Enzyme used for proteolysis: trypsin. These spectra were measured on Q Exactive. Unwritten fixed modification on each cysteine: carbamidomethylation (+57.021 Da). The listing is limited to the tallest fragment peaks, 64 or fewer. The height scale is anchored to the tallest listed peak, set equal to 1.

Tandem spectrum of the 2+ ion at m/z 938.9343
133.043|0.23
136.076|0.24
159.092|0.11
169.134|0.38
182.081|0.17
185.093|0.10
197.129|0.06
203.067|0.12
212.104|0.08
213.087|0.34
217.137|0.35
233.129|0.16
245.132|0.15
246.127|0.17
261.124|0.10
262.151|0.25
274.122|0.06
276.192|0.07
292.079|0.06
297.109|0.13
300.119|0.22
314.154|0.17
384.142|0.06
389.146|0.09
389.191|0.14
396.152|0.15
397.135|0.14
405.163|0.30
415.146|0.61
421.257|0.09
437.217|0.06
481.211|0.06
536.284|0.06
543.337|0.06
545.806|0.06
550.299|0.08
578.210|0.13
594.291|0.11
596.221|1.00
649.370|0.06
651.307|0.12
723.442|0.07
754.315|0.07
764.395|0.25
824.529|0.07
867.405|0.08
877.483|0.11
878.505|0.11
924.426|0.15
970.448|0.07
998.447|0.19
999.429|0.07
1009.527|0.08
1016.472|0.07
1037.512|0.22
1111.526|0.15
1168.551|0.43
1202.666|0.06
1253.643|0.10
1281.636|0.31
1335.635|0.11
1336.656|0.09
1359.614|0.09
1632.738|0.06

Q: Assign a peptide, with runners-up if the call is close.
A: {"LMCIDVEHLGIPDSDY": "99%"}

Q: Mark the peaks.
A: y5 596.221, PDSD internal 415.146, b10 1168.551, a2 217.137, b11 1281.636, b3 405.163, imm. Y 136.076, imm. C(cam) 133.043, PDS internal 300.119, b8 998.447, y1 182.081, b2 245.132, b9 1111.526, y2 297.109, y5-H2O 578.210, a11 1253.643, CID internal 389.146, HLGI internal 421.257, y12 1359.614, y9 1016.472, a8 970.448, EHLG internal 437.217, y14 1632.738, y3 384.142